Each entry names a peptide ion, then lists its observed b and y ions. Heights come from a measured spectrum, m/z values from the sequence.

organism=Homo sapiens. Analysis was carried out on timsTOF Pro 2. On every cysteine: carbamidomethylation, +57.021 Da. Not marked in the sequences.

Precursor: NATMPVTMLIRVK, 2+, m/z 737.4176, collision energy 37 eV
246.18; 48 "y2",
287.14; 60 "b3",
402.28; 40 "y3",
418.18; 52 "b4",
515.37; 86 "y4",
614.30; 36 "b6",
628.45; 34 "y5",
759.49; 40 "y6",
846.38; 37 "b8",
860.54; 44 "y7",
959.61; 54 "y8",
1056.66; 100 "y9",
1187.70; 68 "y10",
1288.75; 48 "y11"

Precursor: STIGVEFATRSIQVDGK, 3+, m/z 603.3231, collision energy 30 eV
319.16; 14 "y3",
359.19; 16 "b4",
418.23; 17 "y4",
458.26; 12 "b5",
502.28; 18 "y9^2",
537.80; 20 "y10^2",
546.29; 14 "y5",
611.33; 17 "y11^2",
659.37; 1 "y6",
675.85; 31 "y12^2",
725.39; 32 "y13^2",
745.40; 13 "b14^2",
746.40; 8 "y7",
753.90; 100 "y14^2",
805.41; 18 "b8",
810.44; 47 "y15^2",
902.51; 8 "y8",
1074.59; 6 "y10",
1350.70; 6 "y12",
1506.79; 8 "y14"

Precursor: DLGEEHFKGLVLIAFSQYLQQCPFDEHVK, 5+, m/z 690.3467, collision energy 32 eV
229.12; 23 "b2",
383.24; 52 "y3",
415.18; 21 "b4",
436.22; 63 "y7^2",
512.28; 20 "y4",
516.23; 30 "y8^2",
563.78; 26 "b10^2",
580.26; 15 "y9^2",
613.31; 65 "b11^2",
627.31; 41 "y5",
644.29; 100 "y10^2",
669.86; 32 "b12^2",
681.28; 20 "b6",
700.84; 69 "y11^2",
726.40; 24 "b13^2",
761.92; 73 "b14^2",
774.38; 35 "y6",
782.37; 33 "y12^2",
828.35; 12 "b7",
835.45; 23 "b15^2",
846.40; 30 "y13^2",
871.43; 67 "y7",
889.91; 3 "y14^2",
943.00; 19 "b17^2",
956.45; 19 "b8",
963.45; 28 "y15^2",
998.96; 14 "y16^2",
1013.47; 5 "b9",
1024.53; 11 "b18^2",
1031.46; 50 "y8",
1112.05; 21 "y18^2",
1126.55; 24 "b10",
1159.52; 25 "y9",
1225.62; 11 "b11",
1287.58; 14 "y10",
1338.71; 5 "b12",
1400.66; 5 "y11",
1451.79; 8 "b13",
1522.83; 14 "b14",
1563.73; 13 "y12"

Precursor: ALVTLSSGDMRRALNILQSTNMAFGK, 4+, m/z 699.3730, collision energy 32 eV
284.20; 39 "b3",
351.20; 64 "y3",
384.69; 51 "y7^2",
385.24; 34 "b4",
422.24; 36 "y4",
492.23; 37 "y9^2",
498.33; 24 "b5",
548.78; 30 "y10^2",
553.28; 12 "y5",
644.35; 100 "b12^2",
667.32; 24 "y6",
768.37; 32 "y7",
793.43; 34 "b15^2",
832.45; 32 "y15^2",
849.97; 44 "b16^2",
855.40; 40 "y8",
906.51; 38 "b17^2",
970.54; 42 "b18^2",
975.48; 29 "b10",
983.46; 24 "y9",
1064.58; 34 "b20^2",
1096.55; 33 "y10",
1121.60; 32 "b21^2",
1187.12; 26 "b22^2",
1205.62; 25 "y22^2"

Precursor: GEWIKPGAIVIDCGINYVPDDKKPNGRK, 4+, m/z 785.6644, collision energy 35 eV
360.24; 45 "y3",
373.15; 100 "b3",
476.77; 67 "b9^2",
486.23; 53 "b4",
526.30; 91 "b10^2",
571.33; 65 "y5",
582.84; 81 "b11^2",
614.33; 55 "b5",
640.36; 55 "b12^2",
711.38; 25 "b6",
748.88; 51 "b14^2",
765.90; 65 "y13^2",
768.40; 41 "b7",
839.44; 39 "b8",
862.45; 79 "b16^2",
943.98; 51 "b17^2",
952.53; 84 "b9",
1051.59; 84 "b10",
1099.55; 80 "b20^2",
1164.68; 33 "b11",
1279.70; 25 "b12",
1333.69; 12 "b24^2",
1496.76; 20 "b14"

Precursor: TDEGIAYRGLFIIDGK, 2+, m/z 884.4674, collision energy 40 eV
319.16; 90 "y3",
346.12; 65 "b3",
403.15; 100 "b4",
432.25; 87 "y4",
516.23; 81 "b5",
545.33; 43 "y5",
587.27; 33 "b6",
750.33; 39 "b7",
862.50; 54 "y8",
906.43; 35 "b8",
963.45; 55 "b9",
1076.54; 47 "b10",
1181.67; 37 "y10",
1223.61; 45 "b11",
1252.70; 58 "y11",
1336.69; 55 "b12",
1449.77; 86 "b13",
1564.80; 27 "b14",
1621.82; 18 "b15"

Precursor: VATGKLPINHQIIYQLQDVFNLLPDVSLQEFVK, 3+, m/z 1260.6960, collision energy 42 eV
650.35; 80 "y5",
949.54; 70 "y8",
1017.06; 66 "b18^2",
1066.60; 21 "b19^2",
1161.61; 38 "y10",
1197.15; 79 "b21^2",
1253.69; 58 "b22^2",
1254.67; 100 "y21^2",
1310.24; 94 "b23^2",
1387.78; 84 "y12",
1501.83; 38 "y13",
1557.34; 65 "y26^2"

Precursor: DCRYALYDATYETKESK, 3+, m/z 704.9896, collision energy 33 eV
246.14; 42 "y4^2",
442.72; 64 "y7^2",
493.25; 100 "y8^2",
528.76; 92 "y9^2",
529.22; 93 "b8^2",
586.28; 68 "y10^2",
592.33; 50 "y5",
595.23; 58 "b4",
666.27; 17 "b5",
667.81; 69 "y11^2",
721.37; 53 "y6",
779.35; 64 "b6",
884.44; 60 "y7",
940.41; 57 "b15^2",
942.41; 34 "b7",
985.48; 28 "y8",
1056.52; 12 "y9",
1057.44; 21 "b8",
1128.48; 26 "b9",
1171.55; 54 "y10",
1229.53; 38 "b10"

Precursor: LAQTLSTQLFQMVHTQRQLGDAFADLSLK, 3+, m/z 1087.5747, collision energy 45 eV
313.19; 75 "b3",
397.23; 52 "y7^2",
414.23; 38 "b4",
460.31; 93 "y4",
527.32; 49 "b5",
715.40; 60 "b7",
781.42; 57 "y14^2",
843.46; 71 "b8",
864.48; 44 "y8",
900.47; 93 "y16^2",
956.54; 52 "b9",
1015.53; 41 "y18^2",
1036.53; 20 "y10",
1079.56; 73 "y19^2",
1103.61; 100 "b10",
1153.09; 81 "y20^2",
1273.66; 75 "y22^2",
1367.70; 77 "y24^2",
1474.77; 47 "y26^2"